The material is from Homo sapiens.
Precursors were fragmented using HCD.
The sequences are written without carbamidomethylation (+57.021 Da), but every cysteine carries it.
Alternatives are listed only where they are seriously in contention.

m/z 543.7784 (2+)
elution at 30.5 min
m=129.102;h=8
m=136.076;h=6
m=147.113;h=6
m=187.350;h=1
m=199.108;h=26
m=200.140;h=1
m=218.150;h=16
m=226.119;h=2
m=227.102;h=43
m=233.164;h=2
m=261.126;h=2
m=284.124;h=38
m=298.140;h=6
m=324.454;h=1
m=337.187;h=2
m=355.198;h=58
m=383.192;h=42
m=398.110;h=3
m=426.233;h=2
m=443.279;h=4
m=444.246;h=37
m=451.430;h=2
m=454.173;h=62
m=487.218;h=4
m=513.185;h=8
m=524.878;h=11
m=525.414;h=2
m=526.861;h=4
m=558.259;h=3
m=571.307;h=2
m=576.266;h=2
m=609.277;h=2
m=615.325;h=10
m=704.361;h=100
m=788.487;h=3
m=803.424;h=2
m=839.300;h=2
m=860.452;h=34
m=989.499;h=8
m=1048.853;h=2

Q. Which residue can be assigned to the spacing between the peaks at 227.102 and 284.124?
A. The gap amounts to 57.022; the matching residue is glycine (G) at residue mass 57.021.

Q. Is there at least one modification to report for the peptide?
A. Yes, the following: deamidation on Q2.

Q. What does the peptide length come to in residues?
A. Length: 10 residues.

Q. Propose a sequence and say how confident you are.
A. PQ[+0.9840]GVPYPEAK (0.99)

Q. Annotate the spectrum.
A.
147.113,y1 +K
218.150,y2 +A
444.246,y4 +PE
704.361,y6 +PY
803.424,y7 +V
860.452,y8 +G
989.499,y9 +Q[+0.9840]
227.102,b2 +PQ[+0.9840]
284.124,b3 +G
383.192,b4 +V
129.102,y1-H2O
200.140,y2-H2O
426.233,y4-H2O
199.108,a2
355.198,a4
261.126,int(PY)
298.140,int(PEA)
487.218,int(PYPE)
558.259,int(PYPEA)
136.076,Imm-Y

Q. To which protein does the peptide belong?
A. Heat shock protein 105 kDa (HSPH1, Q92598), residues 449 to 458.

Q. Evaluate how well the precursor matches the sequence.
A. Error in ppm: +2.7 (calculated m/z 543.7769).